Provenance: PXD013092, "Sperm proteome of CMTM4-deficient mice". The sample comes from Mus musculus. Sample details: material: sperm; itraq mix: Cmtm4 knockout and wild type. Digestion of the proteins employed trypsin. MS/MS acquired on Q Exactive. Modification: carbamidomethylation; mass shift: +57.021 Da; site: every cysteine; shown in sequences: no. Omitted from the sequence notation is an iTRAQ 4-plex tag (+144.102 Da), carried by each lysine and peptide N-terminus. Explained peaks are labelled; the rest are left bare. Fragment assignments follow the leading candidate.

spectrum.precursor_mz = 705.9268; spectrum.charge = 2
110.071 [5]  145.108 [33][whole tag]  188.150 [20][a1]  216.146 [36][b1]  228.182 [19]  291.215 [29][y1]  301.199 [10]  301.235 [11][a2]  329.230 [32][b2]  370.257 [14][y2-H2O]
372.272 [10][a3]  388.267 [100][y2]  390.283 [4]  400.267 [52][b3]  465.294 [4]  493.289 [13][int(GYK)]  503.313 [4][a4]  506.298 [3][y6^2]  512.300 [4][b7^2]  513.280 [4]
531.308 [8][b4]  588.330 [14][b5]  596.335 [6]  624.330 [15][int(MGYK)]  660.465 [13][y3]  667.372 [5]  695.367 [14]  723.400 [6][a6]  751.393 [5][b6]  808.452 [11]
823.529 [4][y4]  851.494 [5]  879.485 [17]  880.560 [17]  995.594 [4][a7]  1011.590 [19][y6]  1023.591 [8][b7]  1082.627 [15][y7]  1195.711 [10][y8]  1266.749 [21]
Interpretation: ALAMGYKPK
Posterior probability: 0.99
PTMs: only the fixed ones | Elemental formula: C57[13C]9H111N14[15N]3O14S | Calculated mass: 1409.8430 Da | Mass error: -2.8 ppm | Explained intensity: 77% | Protein match: Trifunctional enzyme subunit beta, mitochondrial (Hadhb, Q99JY0) | Order not shown by the fragments: none